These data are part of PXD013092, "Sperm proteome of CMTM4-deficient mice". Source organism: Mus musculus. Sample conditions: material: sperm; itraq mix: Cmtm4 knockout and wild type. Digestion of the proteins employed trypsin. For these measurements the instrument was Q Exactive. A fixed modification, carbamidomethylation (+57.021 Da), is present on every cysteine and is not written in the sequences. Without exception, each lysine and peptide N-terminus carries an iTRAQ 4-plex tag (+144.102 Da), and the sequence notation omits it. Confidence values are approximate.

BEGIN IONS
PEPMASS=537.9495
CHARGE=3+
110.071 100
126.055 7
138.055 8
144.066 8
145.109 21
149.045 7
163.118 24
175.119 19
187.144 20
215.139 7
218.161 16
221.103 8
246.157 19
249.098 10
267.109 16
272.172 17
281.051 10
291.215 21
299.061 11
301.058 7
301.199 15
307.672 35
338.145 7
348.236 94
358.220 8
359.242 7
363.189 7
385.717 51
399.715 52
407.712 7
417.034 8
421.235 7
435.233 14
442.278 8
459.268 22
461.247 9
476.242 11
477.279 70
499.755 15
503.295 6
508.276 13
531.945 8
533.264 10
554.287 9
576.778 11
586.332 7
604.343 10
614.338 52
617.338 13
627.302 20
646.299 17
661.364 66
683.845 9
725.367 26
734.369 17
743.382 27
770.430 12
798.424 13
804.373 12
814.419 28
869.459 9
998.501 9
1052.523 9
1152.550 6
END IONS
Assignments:
291.22 → y1 +K
348.24 → y2 +G
477.28 → y3 +E
614.34 → y4 +H
307.67 → y4²⁺
743.38 → y5 +E
814.42 → y6 +A
407.71 → y6²⁺
476.24 → y7²⁺ +H
533.26 → y9²⁺ +GG
1152.55 → y10 +S
576.78 → y10²⁺
627.30 → y11²⁺ +T
683.85 → y12²⁺ +L
246.16 → b1 +T
359.24 → b2 +L
604.34 → b5 +TSG
661.36 → b6 +G
798.42 → b7 +H
399.72 → b7²⁺
869.46 → b8 +A
435.23 → b8²⁺
998.50 → b9 +E
499.76 → b9²⁺
459.27 → y3-H2O
725.37 → y5-H2O
363.19 → y5-H2O²⁺
442.28 → b3-H2O
586.33 → b5-H2O
218.16 → a1
770.43 → a7
531.95 → prec-H2O³⁺
187.14 → internal LT-CO
215.14 → internal LT
249.10 → internal EH-H2O
267.11 → internal EH
338.15 → internal HAE
110.07 → imm H
145.11 → cleaved tag
Sequence: TLTSGGHAEHEGK
Estimated probability: 0.99
Modified residues: only the fixed ones
Molecular formula: C62[13C]6H110N20[15N]2O23
Calculated monoisotopic mass: 1610.8256 Da
Mass error: +0.7 ppm
Backbone bonds with an ion: 12 of 12
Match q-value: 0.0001
Source protein: Cysteine-rich protein 1 (Crip1, P63254)
Position in protein: 37-49
Protein's organism: Mus musculus
Precursor neutral mass: 1610.827 Da
Order not fixed by the main ion series: none